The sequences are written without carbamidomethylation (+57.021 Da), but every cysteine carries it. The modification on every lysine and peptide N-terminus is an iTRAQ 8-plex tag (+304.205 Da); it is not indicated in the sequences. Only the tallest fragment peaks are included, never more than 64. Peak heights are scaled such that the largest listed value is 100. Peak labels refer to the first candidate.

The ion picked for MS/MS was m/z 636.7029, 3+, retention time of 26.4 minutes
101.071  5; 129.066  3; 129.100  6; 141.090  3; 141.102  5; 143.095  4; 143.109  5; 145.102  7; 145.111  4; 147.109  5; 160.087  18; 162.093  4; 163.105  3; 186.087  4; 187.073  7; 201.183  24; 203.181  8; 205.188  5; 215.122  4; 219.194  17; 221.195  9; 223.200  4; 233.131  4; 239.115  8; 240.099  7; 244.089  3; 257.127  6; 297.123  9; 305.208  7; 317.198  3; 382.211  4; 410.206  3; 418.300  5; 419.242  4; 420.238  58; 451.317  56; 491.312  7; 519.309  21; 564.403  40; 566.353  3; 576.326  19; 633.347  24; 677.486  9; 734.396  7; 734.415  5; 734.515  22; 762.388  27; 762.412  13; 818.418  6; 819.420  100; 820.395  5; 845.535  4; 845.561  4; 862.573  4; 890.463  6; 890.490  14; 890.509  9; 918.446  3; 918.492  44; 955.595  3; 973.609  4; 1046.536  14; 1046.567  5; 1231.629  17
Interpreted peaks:
451.317 y(1)
564.403 y(2)
677.486 y(3)
734.515 y(4)
862.573 y(5)
420.238 b(1)
519.309 b(2)
576.326 b(3)
633.347 b(4)
762.388 b(5)
819.420 b(6)
918.492 b(7)
1046.536 b(8)
1231.629 b(10)
845.535 y(5)-NH3
973.609 y(6)-NH3
491.312 a(2)
734.396 a(5)
890.490 a(7)
186.087 int QG
187.073 int GE
101.071 imm Q
Candidate: DVGGEGVQQGLLK
Probability correct: 0.99
Modified residues: only the fixed ones | Calculated monoisotopic mass: 1907.0937 Da | Precursor error: -3.6 ppm | Backbone bonds with an ion: 12 of 12 | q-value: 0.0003 | Protein match: ATP-dependent clpX-like chaperone, mitochondrial (Clpx, Q9JHS4) | Residues: 375-387 | Organism: Mus musculus | Measured neutral mass: 1907.087 Da | Order not shown by the fragments: none

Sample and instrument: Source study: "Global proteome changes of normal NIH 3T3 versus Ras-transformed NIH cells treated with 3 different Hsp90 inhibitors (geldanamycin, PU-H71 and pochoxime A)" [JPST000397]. The sample analysed here came from Mus musculus. The sample: material: cultured fibroblast cells; time: 24 h treatment; medium: DMEM with 10% fetal bovine serum; mixed in run: normal NIH-3T3 and Ras-transformed NIH-3T3 cells treated with vehicle (DMSO), geldanamycin, PU-H71 or pochoxime A. Enzymatic digestion was performed using trypsin. Measurements were performed with TripleTOF 5600 as the instrument.